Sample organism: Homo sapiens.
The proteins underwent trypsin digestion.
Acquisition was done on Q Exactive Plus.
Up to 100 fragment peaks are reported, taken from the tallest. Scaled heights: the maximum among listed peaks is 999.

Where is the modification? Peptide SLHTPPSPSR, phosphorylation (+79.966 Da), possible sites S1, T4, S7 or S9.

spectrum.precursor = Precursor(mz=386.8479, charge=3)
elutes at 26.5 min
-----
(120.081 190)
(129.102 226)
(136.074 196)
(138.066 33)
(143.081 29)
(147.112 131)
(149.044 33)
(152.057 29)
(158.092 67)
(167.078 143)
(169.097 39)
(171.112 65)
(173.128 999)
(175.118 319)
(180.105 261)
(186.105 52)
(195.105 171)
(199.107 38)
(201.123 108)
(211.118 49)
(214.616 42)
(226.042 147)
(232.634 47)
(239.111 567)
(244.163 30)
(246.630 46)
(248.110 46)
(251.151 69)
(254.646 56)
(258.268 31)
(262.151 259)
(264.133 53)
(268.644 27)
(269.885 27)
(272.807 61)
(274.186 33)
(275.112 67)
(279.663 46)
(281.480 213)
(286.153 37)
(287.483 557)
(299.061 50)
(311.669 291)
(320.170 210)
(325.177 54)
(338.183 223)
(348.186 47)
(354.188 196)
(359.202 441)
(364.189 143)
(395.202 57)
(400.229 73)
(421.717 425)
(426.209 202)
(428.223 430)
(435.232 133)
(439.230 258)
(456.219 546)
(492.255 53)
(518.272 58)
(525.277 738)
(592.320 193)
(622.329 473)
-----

Site assignment: S7 (SLHTPPS(+79.97)PSR). Putting the modification on S7 matches y3++ at 180.105, y2 at 262.151 and y3 at 359.202; putting it on S9 does not. Placement on S7 fits b5++ at 268.644 and b4 at 439.230; placement on T4 does not. Compatible with b2 at 201.123, b3 at 338.183 and b4 at 439.230: S7. Not compatible: S1.

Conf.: very strong
Fragment matches: {"y1-NH3": 158.092, "internal TP-CO": 171.112, "a2": 173.128, "y1": 175.118, "y3++": 180.105, "internal TP": 199.107, "b2": 201.123, "internal HT-CO": 211.118, "y4-H3PO4++": 214.616, "internal HT": 239.111, "internal LH": 251.151, "y2": 262.151, "b5++": 268.644, "y6-H3PO4++": 311.669, "b3-H2O": 320.170, "b3": 338.183, "parent-H3PO4+++": 354.188, "y3": 359.202, "y4-H3PO4": 428.223, "b4": 439.230, "b5-H2O": 518.272, "y5-H3PO4": 525.277, "y6-H3PO4": 622.329}